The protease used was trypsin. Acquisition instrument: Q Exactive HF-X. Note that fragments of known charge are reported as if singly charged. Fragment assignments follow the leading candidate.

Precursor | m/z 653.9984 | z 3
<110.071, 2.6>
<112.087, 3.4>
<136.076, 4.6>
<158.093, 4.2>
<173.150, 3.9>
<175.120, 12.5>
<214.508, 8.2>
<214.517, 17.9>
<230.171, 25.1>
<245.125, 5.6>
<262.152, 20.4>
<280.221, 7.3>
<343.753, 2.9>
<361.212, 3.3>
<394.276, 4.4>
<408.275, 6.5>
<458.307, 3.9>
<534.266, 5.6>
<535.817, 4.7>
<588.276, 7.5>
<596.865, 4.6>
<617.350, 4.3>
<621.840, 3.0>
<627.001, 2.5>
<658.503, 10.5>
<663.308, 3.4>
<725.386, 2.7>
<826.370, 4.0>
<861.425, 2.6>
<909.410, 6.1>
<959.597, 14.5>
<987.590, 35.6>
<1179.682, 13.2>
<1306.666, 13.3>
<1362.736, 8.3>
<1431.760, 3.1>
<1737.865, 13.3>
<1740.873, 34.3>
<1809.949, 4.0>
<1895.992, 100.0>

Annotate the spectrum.
- y1 +R, 175.120
- y2 +S, 262.152
- y5 +SAN, 534.266
- y6 +E, 663.308
- y7 +Y, 826.370
- b2^2+ +[TMT6plex]-K[TMT6plex]V, 343.753
- b3^2+ +E, 408.275
- b5 +GD, 987.590
- y1-NH3, 158.093
- y2-NH3, 245.125
- y8-CH4SO, 909.410
- b8-CH4SO, 1362.736
- a2, 658.503
- a5, 959.597
- imm R-NH3, 112.087
- imm Y, 136.076
- intact tag, 230.171

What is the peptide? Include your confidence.
[TMT6plex]-K[TMT6plex]VEGDM[Oxidation]YESANSR, probability 99%

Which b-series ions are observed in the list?
b2, b3 and b5.

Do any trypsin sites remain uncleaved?
Number missed: 1, directly after K1.

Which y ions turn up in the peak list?
y1, y2, y5, y6 and y7.